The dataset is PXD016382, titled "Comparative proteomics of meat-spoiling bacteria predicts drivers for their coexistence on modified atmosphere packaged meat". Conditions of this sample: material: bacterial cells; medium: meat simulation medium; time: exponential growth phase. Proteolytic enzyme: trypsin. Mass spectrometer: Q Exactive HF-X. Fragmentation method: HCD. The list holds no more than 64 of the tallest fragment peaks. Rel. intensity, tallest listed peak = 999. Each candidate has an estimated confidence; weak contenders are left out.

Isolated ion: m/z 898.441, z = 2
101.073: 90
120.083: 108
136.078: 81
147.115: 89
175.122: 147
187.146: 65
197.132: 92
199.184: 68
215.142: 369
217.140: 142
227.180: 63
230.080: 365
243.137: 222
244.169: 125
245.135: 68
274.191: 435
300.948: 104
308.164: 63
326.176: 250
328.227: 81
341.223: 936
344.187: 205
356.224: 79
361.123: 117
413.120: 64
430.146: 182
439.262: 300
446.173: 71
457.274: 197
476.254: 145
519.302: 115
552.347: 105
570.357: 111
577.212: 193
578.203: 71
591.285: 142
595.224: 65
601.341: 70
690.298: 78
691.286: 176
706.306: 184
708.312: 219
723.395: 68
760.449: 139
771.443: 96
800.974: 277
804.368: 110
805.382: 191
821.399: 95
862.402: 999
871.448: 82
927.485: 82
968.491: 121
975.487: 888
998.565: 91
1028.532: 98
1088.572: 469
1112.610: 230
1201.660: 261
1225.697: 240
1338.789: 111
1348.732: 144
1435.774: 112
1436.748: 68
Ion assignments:
y1 +R: 175.122
y2 +V: 274.191
y4 +SD: 476.254
y5 +D: 591.285
y6 +D: 706.306
y7 +V: 805.382
y8 +G: 862.402
y9 +I: 975.487
y10 +I: 1088.572
y11 +L: 1201.660
y12 +F: 1348.732
y13 +S: 1435.774
b2 +DN: 230.080
b3 +M: 361.123
b5 +SF: 595.224
b6 +L: 708.312
b7 +I: 821.399
b4-H2O: 430.146
b5-H2O: 577.212
b5-NH3: 578.203
b6-H2O: 690.298
b6-NH3: 691.286
b7-NH3: 804.368
internal LI-CO: 199.184
internal LI: 227.180
imm. F: 120.083
Rank 1: DNMSFLIIGVDDSDVR
ID confidence: 99%
Mods: none; Chemical formula: C76H122N20O28S; Monoisotopic mass: 1794.8458 Da; Intensity explained: 51%; Cleavages seen: 13 of 15; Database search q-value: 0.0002; Observed mass: 1794.867 Da; Residues whose order the peaks leave open: D1-N2, S13-D14
Probably mixed in: EITLLLNNLSETLPPK/2 at m/z 898.03, with y1 147.115, b2 243.137, y2 244.169, y3 341.223, b3 344.187, b4 457.274, b5 570.357, y9 998.565, y10 1112.610, y11 1225.697, y12 1338.789